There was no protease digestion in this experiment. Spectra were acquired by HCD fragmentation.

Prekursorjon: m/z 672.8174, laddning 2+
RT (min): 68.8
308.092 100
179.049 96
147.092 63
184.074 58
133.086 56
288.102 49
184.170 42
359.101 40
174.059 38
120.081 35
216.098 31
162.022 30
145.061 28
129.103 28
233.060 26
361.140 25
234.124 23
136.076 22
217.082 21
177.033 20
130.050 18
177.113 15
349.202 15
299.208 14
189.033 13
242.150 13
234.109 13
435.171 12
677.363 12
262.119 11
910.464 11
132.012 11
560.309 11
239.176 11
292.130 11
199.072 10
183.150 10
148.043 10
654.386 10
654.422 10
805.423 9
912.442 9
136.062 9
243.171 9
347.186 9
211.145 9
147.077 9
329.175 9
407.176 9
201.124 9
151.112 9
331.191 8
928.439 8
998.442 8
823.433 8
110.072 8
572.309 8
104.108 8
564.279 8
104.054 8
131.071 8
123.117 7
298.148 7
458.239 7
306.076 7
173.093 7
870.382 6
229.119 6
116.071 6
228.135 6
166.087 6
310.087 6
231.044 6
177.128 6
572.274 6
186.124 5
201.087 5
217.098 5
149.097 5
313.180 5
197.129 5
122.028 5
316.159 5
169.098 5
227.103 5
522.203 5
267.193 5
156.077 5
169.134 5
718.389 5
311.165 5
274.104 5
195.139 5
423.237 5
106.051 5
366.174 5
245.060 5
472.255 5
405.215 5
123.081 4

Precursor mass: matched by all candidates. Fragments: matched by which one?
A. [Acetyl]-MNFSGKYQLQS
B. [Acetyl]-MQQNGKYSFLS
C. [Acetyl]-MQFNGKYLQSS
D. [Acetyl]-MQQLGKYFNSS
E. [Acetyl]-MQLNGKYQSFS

[Acetyl]-MNFSGKYQLQS, listed as A. b and y ions that find a matching peak: 10 for A, 3 for B, 2 for C, 3 for D and 2 for E.

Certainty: 99%
Peak assignments: 288.102 [b2] | 174.059 [b1] | 120.081 [imm. F] | 216.098 [y2-H2O] | 136.076 [imm. Y] | 217.082 [y2-NH3] | 234.109 [y2] | 435.171 [b3] | 910.464 [y8] | 292.130 [int(FSG)] | 805.423 [y7-H2O] | 407.176 [a3] | 998.442 [b8] | 823.433 [y7] | 104.054 [imm. M] | 870.382 [b7] | 522.203 [b4] | 106.051 [y1] | 405.215 [int(YQL)]